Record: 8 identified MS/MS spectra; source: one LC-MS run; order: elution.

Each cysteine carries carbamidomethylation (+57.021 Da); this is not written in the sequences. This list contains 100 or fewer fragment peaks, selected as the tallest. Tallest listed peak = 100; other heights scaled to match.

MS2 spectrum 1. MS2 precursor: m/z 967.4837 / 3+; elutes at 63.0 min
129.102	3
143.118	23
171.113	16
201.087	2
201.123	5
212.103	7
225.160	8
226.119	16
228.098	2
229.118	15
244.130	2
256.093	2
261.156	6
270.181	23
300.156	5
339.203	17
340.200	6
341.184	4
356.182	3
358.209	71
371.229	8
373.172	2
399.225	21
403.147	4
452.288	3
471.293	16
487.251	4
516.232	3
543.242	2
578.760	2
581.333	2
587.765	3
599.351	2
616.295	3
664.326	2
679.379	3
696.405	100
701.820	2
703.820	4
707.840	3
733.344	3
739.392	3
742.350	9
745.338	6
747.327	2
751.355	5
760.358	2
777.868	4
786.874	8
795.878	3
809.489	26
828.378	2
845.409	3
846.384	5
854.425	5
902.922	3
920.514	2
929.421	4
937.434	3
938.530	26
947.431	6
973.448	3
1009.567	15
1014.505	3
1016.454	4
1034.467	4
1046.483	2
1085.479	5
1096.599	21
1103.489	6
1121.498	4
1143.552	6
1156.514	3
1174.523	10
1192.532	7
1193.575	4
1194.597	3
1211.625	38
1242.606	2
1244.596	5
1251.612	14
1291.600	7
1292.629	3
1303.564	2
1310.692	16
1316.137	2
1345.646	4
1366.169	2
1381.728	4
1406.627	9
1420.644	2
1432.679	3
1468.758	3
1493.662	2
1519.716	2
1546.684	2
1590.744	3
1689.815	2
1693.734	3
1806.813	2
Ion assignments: y1-H2O (129.102), a2 (143.118), b2 (171.113), int(AE) (201.087), int(VE-CO) (201.123), int(PN) (212.103), int(PQ) (226.119), int(VE) (229.118), y2-NH3 (244.130), y2 (261.156), b3 (270.181), int(LPQ) (339.203), y3-H2O (340.200), y3-NH3 (341.184), y3 (358.209), a4 (371.229), int(SAVD) (373.172), b4 (399.225), int(DSAE) (403.147), int(LPQL) (452.288), y4 (471.293), int(PSSSK) (487.251), y5 (599.351), int(PSSSKE) (616.295), b13-H2O++ (664.326), y6-NH3 (679.379), y6 (696.405), b14-H2O++ (707.840), b15-H2O++ (751.355), b15++ (760.358), b16-H2O++ (786.874), b16++ (795.878), y7 (809.489), b17++ (845.409), b18++ (902.922), y8-H2O (920.514), b19-H2O++ (937.434), y8 (938.530), b20-NH3++ (973.448), y9 (1009.567), b10 (1014.505), b21++ (1046.483), y10 (1096.599), b11 (1143.552), y11-NH3 (1194.597), y11 (1211.625), y24-H2O++ (1242.606), b12 (1244.596), y24++ (1251.612), y12 (1310.692), y25++ (1316.137), b13 (1345.646), y13 (1381.728), b14 (1432.679), y14 (1468.758), b15 (1519.716), b16 (1590.744), b17 (1689.815)
Call: AVVEPSSSKEETTSSAVDSAELPQLPNK (99%)
Modifications: none | Share of listed intensity explained: 78% | Species: Pisum sativum

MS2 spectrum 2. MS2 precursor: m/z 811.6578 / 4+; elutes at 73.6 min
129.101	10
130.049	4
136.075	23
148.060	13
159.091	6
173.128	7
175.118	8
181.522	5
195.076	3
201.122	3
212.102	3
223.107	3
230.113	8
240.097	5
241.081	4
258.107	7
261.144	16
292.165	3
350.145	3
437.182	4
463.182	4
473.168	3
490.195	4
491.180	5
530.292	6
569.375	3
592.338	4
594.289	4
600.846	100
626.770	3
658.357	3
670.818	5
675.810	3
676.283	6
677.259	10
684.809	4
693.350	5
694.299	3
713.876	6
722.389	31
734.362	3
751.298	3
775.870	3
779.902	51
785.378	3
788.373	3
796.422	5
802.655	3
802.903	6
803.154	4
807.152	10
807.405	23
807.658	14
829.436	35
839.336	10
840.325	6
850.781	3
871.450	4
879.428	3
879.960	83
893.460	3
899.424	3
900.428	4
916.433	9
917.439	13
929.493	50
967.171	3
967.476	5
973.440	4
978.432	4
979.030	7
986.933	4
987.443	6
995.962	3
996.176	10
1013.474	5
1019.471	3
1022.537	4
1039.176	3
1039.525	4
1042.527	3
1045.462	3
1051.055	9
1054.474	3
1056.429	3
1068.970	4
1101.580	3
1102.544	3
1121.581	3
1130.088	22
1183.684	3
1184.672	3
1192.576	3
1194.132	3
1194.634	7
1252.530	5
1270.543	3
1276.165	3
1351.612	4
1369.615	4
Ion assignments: immonium Y (136.075), immonium W (159.091), int(VT-CO) (173.128), y1 (175.118), int(VT) (201.122), int(PN) (212.102), a2 (230.113), b2-H2O (240.097), b2-NH3 (241.081), b2 (258.107), int(YK) (292.165), int(SYW) (437.182), b4-H2O (490.195), b4-NH3 (491.180), y5 (569.375), y10-NH3++ (592.338), y10++ (600.846), y11++ (658.357), b5-NH3 (677.259), b12-H2O++ (684.809), y12-NH3++ (713.876), y12++ (722.389), y13++ (779.902), y22+++ (796.422), precursor-H2O++++ (807.152), precursor-NH3++++ (807.405), precursor-NH3++++ iso1 (807.658), y14++ (829.436), b6-H2O (839.336), b6-NH3 (840.325), y23+++ (850.781), y15-NH3++ (871.450), y15++ (879.960), y16++ (929.493), y25+++ (967.171), y17++ (979.030), y26+++ (996.176), b18-H2O++ (1013.474), y18++ (1022.537), y27+++ (1039.176), y19++ (1051.055), y20++ (1101.580), y21-NH3++ (1121.581), y21++ (1130.088), y22++ (1194.132), y22++ iso1 (1194.634), b11-NH3 (1270.543), b12-NH3 (1369.615)
Call: QESYWYKGTGSVVTVDQDPNTRYPVVVR (99%)
Modifications: none | Share of listed intensity explained: 73% | Species: Pisum sativum

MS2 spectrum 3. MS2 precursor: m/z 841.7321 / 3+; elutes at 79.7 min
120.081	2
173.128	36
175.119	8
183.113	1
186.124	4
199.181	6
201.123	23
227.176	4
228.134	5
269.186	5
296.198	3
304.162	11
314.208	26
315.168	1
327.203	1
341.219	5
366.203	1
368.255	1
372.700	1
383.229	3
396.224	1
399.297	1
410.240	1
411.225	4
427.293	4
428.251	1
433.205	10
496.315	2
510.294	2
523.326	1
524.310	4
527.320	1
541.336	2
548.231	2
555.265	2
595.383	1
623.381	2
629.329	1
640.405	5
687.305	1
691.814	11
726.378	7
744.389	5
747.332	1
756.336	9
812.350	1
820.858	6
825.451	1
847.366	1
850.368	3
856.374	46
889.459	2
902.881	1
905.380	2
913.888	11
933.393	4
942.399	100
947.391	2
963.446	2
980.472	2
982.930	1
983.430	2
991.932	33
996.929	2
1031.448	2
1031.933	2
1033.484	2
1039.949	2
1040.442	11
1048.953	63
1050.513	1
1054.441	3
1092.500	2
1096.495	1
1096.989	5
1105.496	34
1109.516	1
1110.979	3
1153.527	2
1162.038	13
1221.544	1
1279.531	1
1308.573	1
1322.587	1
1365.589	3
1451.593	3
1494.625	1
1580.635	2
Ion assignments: a2 (173.128), y1 (175.119), b2-H2O (183.113), int(LL-CO) (199.181), b2 (201.123), int(LL) (227.176), int(LN) (228.134), b3-H2O (296.198), y2 (304.162), b3 (314.208), int(LNV) (327.203), int(LLN) (341.219), a4 (399.297), b4 (427.293), y3 (433.205), b5-H2O (523.326), b5-NH3 (524.310), b5 (541.336), y4 (548.231), y8++ (555.265), b6-NH3 (623.381), b6 (640.405), y5-NH3 (687.305), y11++ (691.814), y12-H2O++ (747.332), y12++ (756.336), y13-NH3++ (812.350), y13++ (820.858), y14-H2O++ (847.366), y6-NH3 (850.368), y14++ (856.374), y15-NH3++ (905.380), y15++ (913.888), y16-H2O++ (933.393), y16++ (942.399), y7-NH3 (963.446), y7 (980.472), y17-H2O++ (982.930), y17-H2O++ iso1 (983.430), y17++ (991.932), y18-H2O++ (1039.949), y18-NH3++ (1040.442), y18++ (1048.953), y8-NH3 (1092.500), y19-H2O++ (1096.495), y19-NH3++ (1096.989), y19++ (1105.496), y8 (1109.516), y20-NH3++ (1153.527), y20++ (1162.038), y9-NH3 (1221.544), y10-NH3 (1308.573), y11-NH3 (1365.589), y12-NH3 (1494.625)
Call: SLLLNVGDAEEGSEEIYRDEER (99%)
Modifications: none | Share of listed intensity explained: 88% | Species: Pisum sativum

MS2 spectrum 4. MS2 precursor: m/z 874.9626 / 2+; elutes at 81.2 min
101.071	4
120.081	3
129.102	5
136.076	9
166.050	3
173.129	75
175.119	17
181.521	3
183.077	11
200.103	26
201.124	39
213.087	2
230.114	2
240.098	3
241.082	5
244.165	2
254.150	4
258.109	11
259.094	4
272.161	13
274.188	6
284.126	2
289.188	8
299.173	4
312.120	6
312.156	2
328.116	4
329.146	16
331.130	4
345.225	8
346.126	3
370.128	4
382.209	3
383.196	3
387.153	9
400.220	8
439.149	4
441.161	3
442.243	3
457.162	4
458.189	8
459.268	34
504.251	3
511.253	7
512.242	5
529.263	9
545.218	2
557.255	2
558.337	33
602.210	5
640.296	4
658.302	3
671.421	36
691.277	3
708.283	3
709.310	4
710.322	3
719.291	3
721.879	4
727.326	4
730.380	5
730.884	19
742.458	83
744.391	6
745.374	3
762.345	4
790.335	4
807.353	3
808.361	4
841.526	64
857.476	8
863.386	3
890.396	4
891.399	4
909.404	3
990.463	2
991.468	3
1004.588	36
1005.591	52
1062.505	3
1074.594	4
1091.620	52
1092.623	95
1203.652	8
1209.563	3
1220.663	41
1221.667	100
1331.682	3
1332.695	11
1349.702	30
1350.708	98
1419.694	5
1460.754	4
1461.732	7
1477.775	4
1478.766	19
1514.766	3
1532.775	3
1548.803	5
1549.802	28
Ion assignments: immonium Q (101.071), immonium Y (136.076), a2 (173.129), y1 (175.119), int(AQ) (200.103), b2 (201.124), int(QE-CO) (230.114), int(QE-H2O) (240.098), int(EE-H2O) (241.082), a3 (244.165), b3-H2O (254.150), int(QE) (258.109), int(EE) (259.094), b3 (272.161), y2 (274.188), int(VAQ) (299.173), int(EES-H2O) (328.116), int(AQE) (329.146), y3 (345.225), int(EES) (346.126), b4-H2O (382.209), b4-NH3 (383.196), int(QEE) (387.153), b4 (400.220), y4-NH3 (442.243), int(AQEE) (458.189), y4 (459.268), b5-H2O (511.253), b5 (529.263), y5 (558.337), b6-H2O (640.296), b6 (658.302), y6 (671.421), b7-H2O (727.326), y13-H2O++ (730.380), y7 (742.458), y8 (841.526), b8-H2O (890.396), b8-H2O iso1 (891.399), y9 (1004.588), y10-NH3 (1074.594), y10 (1091.620), y11 (1220.663), y12 (1349.702), y13 (1477.775), y14 (1548.803)
Call: TVAQEESYVALVNAVR (99%)
Modifications: none | Share of listed intensity explained: 55% | Species: Pisum sativum

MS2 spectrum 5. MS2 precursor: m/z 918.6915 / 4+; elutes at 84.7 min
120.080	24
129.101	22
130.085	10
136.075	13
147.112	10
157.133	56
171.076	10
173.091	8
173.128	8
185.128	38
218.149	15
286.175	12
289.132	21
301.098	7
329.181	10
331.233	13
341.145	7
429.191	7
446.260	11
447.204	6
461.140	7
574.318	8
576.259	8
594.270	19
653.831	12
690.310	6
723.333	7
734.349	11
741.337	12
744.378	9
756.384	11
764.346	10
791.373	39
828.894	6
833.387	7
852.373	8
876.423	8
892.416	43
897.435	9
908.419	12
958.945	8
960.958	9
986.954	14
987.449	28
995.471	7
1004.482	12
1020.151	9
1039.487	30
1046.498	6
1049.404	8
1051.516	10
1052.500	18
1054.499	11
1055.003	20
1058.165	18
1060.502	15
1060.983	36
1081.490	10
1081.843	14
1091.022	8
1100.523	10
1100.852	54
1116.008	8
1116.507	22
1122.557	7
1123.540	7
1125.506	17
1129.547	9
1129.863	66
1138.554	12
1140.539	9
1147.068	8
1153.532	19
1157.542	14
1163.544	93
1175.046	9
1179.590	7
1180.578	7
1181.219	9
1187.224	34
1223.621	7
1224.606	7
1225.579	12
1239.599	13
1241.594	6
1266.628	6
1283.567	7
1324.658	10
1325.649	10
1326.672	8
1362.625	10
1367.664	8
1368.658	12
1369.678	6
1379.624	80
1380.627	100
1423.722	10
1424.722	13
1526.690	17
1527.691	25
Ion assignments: immonium F (120.080), y1-H2O (129.101), y1-NH3 (130.085), immonium Y (136.075), y1 (147.112), a2 (157.133), b2 (185.128), y2 (218.149), b3 (286.175), int(TVQ) (329.181), y3 (331.233), int(PEN) (341.145), y4 (446.260), int(GTCK) (447.204), int(GCQD) (461.140), y5 (574.318), b13-H2O++ (653.831), y12++ (690.310), y6 (734.349), y7 (791.373), y8 (892.416), y17++ (986.954), y17++ iso1 (987.449), y9 (1039.487), y19-NH3++ (1116.008), y19-NH3++ iso1 (1116.507), y10 (1153.532), b12 (1223.621), b13 (1324.658), y12 (1379.624), y12 iso1 (1380.627), b14 (1423.722), b14 iso1 (1424.722), y13 (1526.690), y13 iso1 (1527.691)
Call: LATSGANFARAYTVQFGTCKFPENFTGCQDLAK isolated at M+1 (90%)
Modifications: only the fixed ones | Share of listed intensity explained: 46%

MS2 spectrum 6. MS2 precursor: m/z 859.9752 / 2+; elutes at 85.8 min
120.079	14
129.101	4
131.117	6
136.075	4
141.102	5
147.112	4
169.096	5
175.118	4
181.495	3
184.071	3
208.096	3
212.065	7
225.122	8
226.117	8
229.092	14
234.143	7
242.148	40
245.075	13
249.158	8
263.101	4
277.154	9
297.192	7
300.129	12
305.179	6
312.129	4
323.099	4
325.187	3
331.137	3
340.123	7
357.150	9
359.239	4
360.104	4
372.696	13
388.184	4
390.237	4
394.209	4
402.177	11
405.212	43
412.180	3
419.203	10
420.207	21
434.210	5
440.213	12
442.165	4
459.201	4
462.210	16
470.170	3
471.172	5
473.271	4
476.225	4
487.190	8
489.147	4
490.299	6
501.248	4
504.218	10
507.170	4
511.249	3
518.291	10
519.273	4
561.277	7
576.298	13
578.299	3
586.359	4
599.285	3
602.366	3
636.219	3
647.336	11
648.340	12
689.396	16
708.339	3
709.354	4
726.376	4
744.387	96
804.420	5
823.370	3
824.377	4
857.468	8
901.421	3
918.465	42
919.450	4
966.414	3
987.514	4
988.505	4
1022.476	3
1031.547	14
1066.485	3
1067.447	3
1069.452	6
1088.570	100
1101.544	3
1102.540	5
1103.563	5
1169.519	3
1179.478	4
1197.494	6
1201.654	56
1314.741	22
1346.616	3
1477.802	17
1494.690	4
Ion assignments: immonium Y (136.075), y1 (175.118), b2-NH3 (225.122), b2 (242.148), int(YL-CO) (249.158), int(YL) (277.154), y3 (359.239), b3-NH3 (388.184), int(YLL) (390.237), y8-NH3++ (394.209), b3 (405.212), a4 (490.299), b4 (518.291), y6 (602.366), y7 (689.396), y8 (804.420), y9-NH3 (901.421), y9 (918.465), y10 (1031.547), y11 (1088.570), y12 (1201.654), y13 (1314.741), y14 (1477.802)
Call: LQYLLGINDSTAAALR (99%)
Modifications: none | Share of listed intensity explained: 44%

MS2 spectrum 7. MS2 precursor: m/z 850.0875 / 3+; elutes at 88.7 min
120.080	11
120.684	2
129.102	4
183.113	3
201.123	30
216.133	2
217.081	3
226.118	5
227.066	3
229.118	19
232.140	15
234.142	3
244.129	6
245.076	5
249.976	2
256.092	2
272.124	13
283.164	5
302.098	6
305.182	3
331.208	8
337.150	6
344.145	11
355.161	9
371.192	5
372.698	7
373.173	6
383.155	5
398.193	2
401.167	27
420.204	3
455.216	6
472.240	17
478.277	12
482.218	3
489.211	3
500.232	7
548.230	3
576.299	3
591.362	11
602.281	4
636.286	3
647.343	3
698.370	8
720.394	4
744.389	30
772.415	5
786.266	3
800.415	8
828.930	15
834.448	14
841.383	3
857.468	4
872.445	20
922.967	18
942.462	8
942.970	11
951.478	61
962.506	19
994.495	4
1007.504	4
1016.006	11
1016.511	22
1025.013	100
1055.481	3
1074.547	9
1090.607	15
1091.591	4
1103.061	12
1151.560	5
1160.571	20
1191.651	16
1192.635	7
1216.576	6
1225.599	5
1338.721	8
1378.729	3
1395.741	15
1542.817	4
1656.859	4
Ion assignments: immonium F (120.080), a2 (201.123), int(ED-CO) (217.081), int(ED-H2O) (227.066), b2 (229.118), y2 (232.140), int(ED) (245.076), int(DGV) (272.124), int(EDG) (302.098), y3 (331.208), b3 (344.145), a4 (373.173), b4-H2O (383.155), b4 (401.167), a5 (472.240), y4 (478.277), b5-H2O (482.218), b5 (500.232), y5 (591.362), y12++ (698.370), y6 (720.394), y14++ (800.415), y15++ (828.930), y7 (834.448), y16++ (872.445), y17++ (922.967), y18-H2O++ (942.462), y18-NH3++ (942.970), y18++ (951.478), y8 (962.506), y19-H2O++ (1016.006), y19-NH3++ (1016.511), y19++ (1025.013), y20++ (1074.547), y9 (1090.607), y21++ (1103.061), y22-H2O++ (1151.560), y22++ (1160.571), y10 (1191.651), y23-NH3++ (1216.576), y11 (1338.721), y12-NH3 (1378.729), y12 (1395.741), y13 (1542.817), y15 (1656.859)
Call: VEDGVFGTSGGFGFTKQNELFVGR (99%)
Modifications: none | Share of listed intensity explained: 80% | Species: Pisum sativum

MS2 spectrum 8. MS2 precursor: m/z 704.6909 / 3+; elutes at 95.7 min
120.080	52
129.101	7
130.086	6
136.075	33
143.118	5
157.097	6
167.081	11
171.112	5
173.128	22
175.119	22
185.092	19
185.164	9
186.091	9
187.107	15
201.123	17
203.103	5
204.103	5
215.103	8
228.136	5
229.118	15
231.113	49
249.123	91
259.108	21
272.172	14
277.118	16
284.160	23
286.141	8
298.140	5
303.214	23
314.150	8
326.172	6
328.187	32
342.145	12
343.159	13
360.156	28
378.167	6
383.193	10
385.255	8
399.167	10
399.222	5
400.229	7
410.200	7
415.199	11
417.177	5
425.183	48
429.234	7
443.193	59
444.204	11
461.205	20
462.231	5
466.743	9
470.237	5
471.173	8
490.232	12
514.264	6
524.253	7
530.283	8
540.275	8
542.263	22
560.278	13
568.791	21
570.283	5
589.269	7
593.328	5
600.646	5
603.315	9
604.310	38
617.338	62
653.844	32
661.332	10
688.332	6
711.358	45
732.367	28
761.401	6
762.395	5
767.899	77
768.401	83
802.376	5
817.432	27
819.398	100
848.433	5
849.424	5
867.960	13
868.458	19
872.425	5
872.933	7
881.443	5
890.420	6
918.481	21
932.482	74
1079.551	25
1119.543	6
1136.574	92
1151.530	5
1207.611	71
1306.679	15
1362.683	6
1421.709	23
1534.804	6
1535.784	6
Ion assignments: immonium F (120.080), int(VA-CO) (143.118), int(VA) (171.112), int(TV-CO) (173.128), y1 (175.119), int(TT-H2O) (185.092), int(DV-CO) (187.107), int(TV) (201.123), int(TT) (203.103), int(DV) (215.103), int(VAG) (228.136), int(ID) (229.118), a2 (249.123), b2-H2O (259.108), b2 (277.118), int(DVA) (286.141), y2 (303.214), int(VID) (328.187), int(DVAG) (343.159), b3-H2O (360.156), b3 (378.167), int(IDVA) (399.222), y7++ (410.200), int(TVID) (429.234), b4-H2O (461.205), y8++ (466.743), y9++ (540.275), b5-H2O (560.278), y10++ (568.791), y11++ (604.310), y5 (617.338), y12++ (653.844), y13++ (711.358), y6 (732.367), y14++ (767.899), y14++ iso1 (768.401), y7-NH3 (802.376), y15++ (817.432), y7 (819.398), y16++ (867.960), y16++ iso1 (868.458), y17++ (918.481), y8 (932.482), y9 (1079.551), y10-NH3 (1119.543), y10 (1136.574), y11 (1207.611), y12 (1306.679), y13 (1421.709), y14 (1534.804)
Call: EFTTVIDVAGFLSDGQEKR (99%)
Modifications: none | Share of listed intensity explained: 71% | Species: Pisum sativum

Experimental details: Organism: Lathyrus oleraceus. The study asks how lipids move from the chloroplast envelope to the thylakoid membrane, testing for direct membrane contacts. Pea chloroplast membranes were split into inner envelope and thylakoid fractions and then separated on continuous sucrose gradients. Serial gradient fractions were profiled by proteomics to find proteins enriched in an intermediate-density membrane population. Conditions of this sample: material: chloroplast membrane fraction; extract: sucrose gradient membrane fraction, in-gel tryptic digest. The proteins were cleaved with trypsin. The mass spectrometer used for acquisition was Orbitrap Eclipse.